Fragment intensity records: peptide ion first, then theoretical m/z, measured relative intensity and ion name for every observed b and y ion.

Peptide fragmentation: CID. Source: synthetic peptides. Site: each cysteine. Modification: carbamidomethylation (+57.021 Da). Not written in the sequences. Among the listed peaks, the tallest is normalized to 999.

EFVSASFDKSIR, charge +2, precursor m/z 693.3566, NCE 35
277.118, 280 b2; 288.203, 50 y2; 375.235, 160 y3; 376.187, 90 b3; 383.216, 20 y6++; 426.732, 160 y7++; 462.251, 20 y8++; 463.219, 50 b4
503.330, 709 y4; 505.767, 579 y9++; 534.256, 70 b5; 555.301, 889 y10++; 606.301, 10 b11++; 618.357, 190 y5; 621.288, 50 b6; 628.835, 190 y11++
765.425, 330 y6; 768.356, 10 b7; 852.457, 889 y7; 883.383, 150 b8; 923.495, 460 y8; 1010.527, 999 y9; 1011.478, 410 b9; 1098.510, 30 b10
1109.595, 260 y10; 1211.594, 80 b11

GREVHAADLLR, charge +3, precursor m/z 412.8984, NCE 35
175.119, 59 y1; 214.130, 24 b2; 288.203, 48 y2; 290.154, 999 b5++; 325.672, 595 b6++; 329.698, 24 y6++; 343.172, 226 b3; 361.191, 285 b7++
398.227, 95 y7++; 401.287, 297 y3; 418.704, 131 b8++; 442.241, 155 b4; 447.761, 238 y8++; 475.246, 131 b9++; 512.283, 12 y9++; 516.314, 392 y4
531.788, 48 b10++; 579.300, 202 b5; 587.351, 571 y5; 658.388, 547 y6

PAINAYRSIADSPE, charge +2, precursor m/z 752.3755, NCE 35
245.113, 440 y2; 282.181, 30 b3; 332.145, 270 y3; 396.224, 30 b4; 447.172, 40 y4; 467.261, 50 b5; 493.775, 20 b9++; 518.209, 80 y5
519.249, 20 y9++; 529.293, 40 b10++; 586.807, 250 b11++; 630.325, 310 b6; 631.293, 50 y6; 668.331, 20 y12++; 678.849, 170 b13++; 718.325, 40 y7
786.426, 140 b7; 873.458, 80 b8; 874.427, 130 y8; 986.542, 579 b9; 1037.490, 160 y9; 1057.579, 470 b10; 1108.527, 90 y10; 1172.606, 609 b11
1222.570, 140 y11; 1259.638, 999 b12; 1335.654, 60 y12; 1406.691, 10 y13

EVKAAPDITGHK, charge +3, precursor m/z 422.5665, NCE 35
221.624, 129 y4++; 278.166, 999 y5++; 341.193, 290 y3; 384.206, 290 y7++; 442.241, 774 y4; 455.243, 97 y9++; 519.291, 161 y10++; 555.325, 129 y5
560.293, 129 b11++; 568.825, 64 y11++; 670.352, 64 y6; 711.367, 129 b7

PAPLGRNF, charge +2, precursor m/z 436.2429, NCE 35
166.086, 20 y1; 169.097, 150 b2; 352.198, 999 y6++; 353.703, 20 b7++; 379.234, 70 b4; 387.716, 60 y7++; 493.252, 70 y4; 606.336, 20 y5
703.389, 549 y6; 706.399, 20 b7; 774.426, 10 y7

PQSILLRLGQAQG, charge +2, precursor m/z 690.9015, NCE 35
204.098, 20 y2; 226.119, 140 b2; 275.135, 50 y3; 313.151, 90 b3; 403.194, 40 y4; 404.756, 20 b7++; 421.746, 20 y8++; 426.235, 80 b4
460.215, 70 y5; 461.298, 30 b8++; 478.288, 20 y9++; 489.808, 40 b9++; 534.830, 20 y10++; 539.319, 130 b5; 553.838, 130 b10++; 573.299, 160 y6
578.346, 40 y11++; 589.356, 290 b11++; 642.375, 70 y12++; 652.403, 170 b6; 653.385, 999 b12++; 729.400, 440 y7; 808.504, 350 b7; 842.484, 420 y8
921.588, 290 b8; 955.568, 390 y9; 978.609, 170 b9; 1068.652, 120 y10; 1106.668, 210 b10; 1155.684, 509 y11; 1177.705, 330 b11; 1283.743, 20 y12

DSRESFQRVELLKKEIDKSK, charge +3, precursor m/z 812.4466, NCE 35
362.240, 111 y3; 477.267, 22 y4; 503.739, 44 b8++; 590.351, 44 y5; 617.794, 111 b10++; 674.336, 44 b11++; 715.435, 44 y12++; 719.393, 89 y6
722.310, 44 b6; 730.878, 133 b12++; 794.926, 178 b13++; 847.488, 44 y7; 850.369, 67 b7; 857.515, 22 y14++; 858.973, 200 b14++; 923.495, 178 b15++
974.565, 44 y16++; 975.583, 44 y8; 980.037, 511 b16++; 1037.550, 999 b17++; 1039.086, 444 y17++; 1101.598, 155 b18++; 1145.114, 22 b19++; 1201.751, 22 y10

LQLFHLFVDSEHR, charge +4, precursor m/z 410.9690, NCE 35
156.593, 20 y2++; 175.119, 10 y1; 242.150, 130 b2; 264.630, 100 y4++; 312.178, 40 y2; 320.184, 30 b5++; 322.143, 10 y5++; 334.838, 20 y8+++
355.234, 20 b3; 371.678, 30 y6++; 380.525, 70 y9+++; 429.547, 100 y10+++; 445.212, 60 y7++; 467.242, 999 y11+++; 502.302, 80 b4; 509.928, 80 y12+++
528.253, 20 y4; 557.308, 30 b9++; 570.283, 80 y9++; 639.361, 10 b5; 643.279, 50 y5

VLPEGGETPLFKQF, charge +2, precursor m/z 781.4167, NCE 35
422.240, 30 y3; 553.298, 10 b6; 569.308, 30 y4; 675.340, 999 y12++; 682.392, 10 y5; 698.877, 70 b13++; 731.882, 20 y13++; 880.493, 20 y7
993.525, 30 b10; 1123.578, 20 y10; 1140.594, 40 b11; 1268.688, 20 b12; 1349.674, 30 y12

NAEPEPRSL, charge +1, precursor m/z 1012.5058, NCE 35
472.288, 909 y4; 698.383, 999 y6; 794.379, 90 b7; 827.426, 30 y7; 881.411, 110 b8; 898.463, 40 y8

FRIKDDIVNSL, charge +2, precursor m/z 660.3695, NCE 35
219.134, 40 y2; 304.177, 120 b2; 330.695, 10 b5++; 333.177, 130 y3; 388.208, 30 b6++; 417.261, 40 b3; 432.245, 90 y4; 444.751, 70 b7++
494.285, 150 b8++; 545.356, 430 b4; 551.306, 390 b9++; 586.835, 529 y10++; 594.822, 679 b10++; 775.410, 420 b6; 888.494, 370 b7; 987.562, 999 b8
1016.562, 40 y9; 1101.605, 70 b9; 1188.637, 10 b10

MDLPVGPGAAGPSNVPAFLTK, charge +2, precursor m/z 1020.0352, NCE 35
361.245, 20 y3; 508.313, 40 y4; 556.280, 40 b5; 579.350, 20 y5; 613.301, 50 b6; 676.403, 390 y6; 713.888, 90 y15++; 742.399, 210 y16++
767.376, 20 b8; 775.471, 50 y7; 791.933, 20 y17++; 838.413, 90 b9; 840.459, 999 y18++; 889.514, 40 y8; 897.001, 270 y19++; 909.450, 170 b10
954.515, 20 y20++; 966.471, 120 b11; 976.546, 50 y9; 1073.599, 170 y10; 1130.620, 420 y11; 1150.556, 20 b13; 1201.658, 270 y12; 1264.599, 20 b14
1272.695, 50 y13; 1329.716, 20 y14; 1363.667, 230 b15; 1426.769, 190 y15; 1483.790, 240 y16; 1531.757, 10 b17; 1582.859, 20 y17; 1678.826, 30 b18
1679.911, 30 y18; 1791.910, 30 b19; 1792.996, 20 y19

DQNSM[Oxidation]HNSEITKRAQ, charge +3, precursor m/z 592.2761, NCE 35
244.093, 123 b2; 302.182, 27 y5++; 358.136, 27 b3; 358.724, 123 y6++; 374.215, 55 y3; 423.246, 27 y7++; 445.168, 27 b4; 466.762, 41 y8++
502.310, 96 y4; 523.783, 123 y9++; 530.193, 41 b9++; 603.357, 233 y5; 637.259, 14 b11++; 665.830, 150 y11++; 701.307, 27 b12++; 709.346, 424 y12++
716.441, 137 y6; 729.262, 14 b6; 766.368, 999 y13++; 779.357, 14 b13++; 814.876, 55 b14++; 843.305, 14 b7; 845.484, 27 y7; 932.516, 27 y8
1059.380, 55 b9